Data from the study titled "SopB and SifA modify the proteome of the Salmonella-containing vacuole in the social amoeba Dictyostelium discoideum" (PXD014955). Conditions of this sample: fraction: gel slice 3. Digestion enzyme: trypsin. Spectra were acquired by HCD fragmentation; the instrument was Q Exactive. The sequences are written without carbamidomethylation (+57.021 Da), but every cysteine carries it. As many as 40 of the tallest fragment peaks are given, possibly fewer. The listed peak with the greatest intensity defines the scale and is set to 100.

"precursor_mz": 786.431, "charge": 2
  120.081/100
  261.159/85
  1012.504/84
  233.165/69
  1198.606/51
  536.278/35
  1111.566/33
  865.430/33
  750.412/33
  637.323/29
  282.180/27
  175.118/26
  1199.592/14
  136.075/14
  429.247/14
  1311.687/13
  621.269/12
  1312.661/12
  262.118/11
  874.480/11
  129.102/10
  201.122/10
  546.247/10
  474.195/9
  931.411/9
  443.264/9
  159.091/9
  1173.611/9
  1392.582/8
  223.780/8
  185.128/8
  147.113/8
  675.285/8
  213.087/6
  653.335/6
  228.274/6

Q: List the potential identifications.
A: LFLSVFDLTPTYR, strong

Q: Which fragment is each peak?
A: 120.081 is F immonium, 261.159 is b2, 1012.504 is y8, 233.165 is a2, 1198.606 is y10, 536.278 is y4, 1111.566 is y9, 865.430 is y7, 750.412 is y6, 637.323 is y5, 175.118 is y1, 136.075 is Y immonium, 1311.687 is y11, 201.122 is internal LS, 443.264 is b4-18

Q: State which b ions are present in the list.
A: b2.

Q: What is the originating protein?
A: Vacuolar protein sorting-associated protein 26 (vps26, Q55CA0, Dictyostelium discoideum), residues 251 to 263.

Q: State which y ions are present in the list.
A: y1, y4, y5, y6, y7, y8, y9, y10 and y11.

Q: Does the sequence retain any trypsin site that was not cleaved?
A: Count: 0.